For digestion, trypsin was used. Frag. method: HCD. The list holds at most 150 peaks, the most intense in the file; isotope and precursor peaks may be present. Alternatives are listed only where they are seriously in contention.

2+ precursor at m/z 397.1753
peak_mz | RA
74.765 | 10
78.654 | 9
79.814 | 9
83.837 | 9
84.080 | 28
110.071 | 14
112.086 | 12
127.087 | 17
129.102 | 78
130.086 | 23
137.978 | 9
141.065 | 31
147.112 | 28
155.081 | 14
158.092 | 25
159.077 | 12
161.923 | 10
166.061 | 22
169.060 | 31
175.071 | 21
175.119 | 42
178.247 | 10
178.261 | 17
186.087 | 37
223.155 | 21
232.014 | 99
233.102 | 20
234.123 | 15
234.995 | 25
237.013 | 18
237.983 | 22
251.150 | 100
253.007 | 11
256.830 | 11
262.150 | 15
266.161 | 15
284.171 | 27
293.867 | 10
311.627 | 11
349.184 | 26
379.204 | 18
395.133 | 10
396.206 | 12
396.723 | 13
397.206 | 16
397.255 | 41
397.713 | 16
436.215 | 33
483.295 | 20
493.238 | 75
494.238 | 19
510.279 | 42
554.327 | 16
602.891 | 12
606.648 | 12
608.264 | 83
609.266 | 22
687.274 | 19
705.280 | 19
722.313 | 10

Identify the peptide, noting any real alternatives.
  ANDGSSSR	99%

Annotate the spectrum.
y6 = 608.264 | y5 = 493.238 | y1 = 175.119 | b2 = 186.087 | y4 = 436.215 | b2-17 = 169.060 | y3 = 349.184 | a2 = 158.092 | y6+i = 609.266 | y7-17 = 705.280 | y5+i = 494.238 | y2 = 262.150 | imm R-17 = 112.086 | y7 = 722.313

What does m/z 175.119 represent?
It is y1 at m/z 175.119: the last residue (R), charge 1+.

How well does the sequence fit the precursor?
Calc. m/z 397.1754, error -0.2 ppm.

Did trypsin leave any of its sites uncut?
None were missed.

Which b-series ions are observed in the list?
b2.